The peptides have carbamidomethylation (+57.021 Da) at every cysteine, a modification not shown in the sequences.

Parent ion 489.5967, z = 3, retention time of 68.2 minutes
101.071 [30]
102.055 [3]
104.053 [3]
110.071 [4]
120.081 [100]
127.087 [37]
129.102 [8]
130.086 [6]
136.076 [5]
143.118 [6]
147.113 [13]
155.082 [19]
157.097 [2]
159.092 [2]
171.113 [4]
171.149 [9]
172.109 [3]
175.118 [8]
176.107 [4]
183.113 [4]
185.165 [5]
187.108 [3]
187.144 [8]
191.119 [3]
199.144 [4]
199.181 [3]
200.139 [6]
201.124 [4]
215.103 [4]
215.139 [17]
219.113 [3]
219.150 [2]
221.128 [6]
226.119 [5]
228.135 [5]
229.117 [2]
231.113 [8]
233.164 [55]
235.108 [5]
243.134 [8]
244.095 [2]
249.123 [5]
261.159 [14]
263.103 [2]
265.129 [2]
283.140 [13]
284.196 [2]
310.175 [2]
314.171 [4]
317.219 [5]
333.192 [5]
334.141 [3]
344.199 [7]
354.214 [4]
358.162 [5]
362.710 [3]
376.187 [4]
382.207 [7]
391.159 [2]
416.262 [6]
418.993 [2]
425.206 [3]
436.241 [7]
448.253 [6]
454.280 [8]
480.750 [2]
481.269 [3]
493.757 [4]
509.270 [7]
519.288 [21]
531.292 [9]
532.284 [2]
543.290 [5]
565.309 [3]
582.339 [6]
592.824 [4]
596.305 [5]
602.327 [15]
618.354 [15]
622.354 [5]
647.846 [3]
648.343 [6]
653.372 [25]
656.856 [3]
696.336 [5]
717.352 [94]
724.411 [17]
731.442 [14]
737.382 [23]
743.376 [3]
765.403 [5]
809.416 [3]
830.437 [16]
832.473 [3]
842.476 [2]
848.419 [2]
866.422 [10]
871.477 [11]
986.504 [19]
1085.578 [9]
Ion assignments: 147.113 y1 +K | 317.219 y3 +GL | 454.280 y4 +H | 582.339 y5 +Q | 653.372 y6 +A | 724.411 y7 +A | 362.710 y7++ | 871.477 y8 +F | 436.241 y8++ | 986.504 y9 +D | 493.757 y9++ | 1085.578 y10 +V | 543.290 y10++ | 592.824 y11++ +V | 656.856 y12++ +Q | 155.082 b2 +GP | 283.140 b3 +Q | 382.207 b4 +V | 596.305 b6 +VD | 743.376 b7 +F | 129.102 y1-H2O | 130.086 y1-NH3 | 565.309 y5-NH3 | 647.846 y12-H2O++ | 648.343 y12-NH3++ | 265.129 b3-H2O | 127.087 a2 | 354.214 a4 | 314.171 internal VVD | 334.141 internal DFA | 101.071 immonium Q | 110.071 immonium H | 120.081 immonium F
Ranking:
#1 GPQVVDFAAQHGLK - 99%
Mods: none
Calculated monoisotopic mass: 1465.7678 Da
Error: +0.3 ppm
Matched intensity: 43%
Measured neutral mass: 1465.768 Da
Order not fixed by the main ion series: G1-P2, G12-L13
Likely co-fragmented peptide: LEDIGSFAK (2+), giving 243.134 b2 | 358.162 b3 | 509.270 y5 | 622.354 y6 | 737.382 y7 | 866.422 y8

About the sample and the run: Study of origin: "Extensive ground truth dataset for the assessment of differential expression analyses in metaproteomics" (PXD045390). Proteins were proteolysed with trypsin. Mass spectrometer Orbitrap Exploris 480, fragmentation HCD.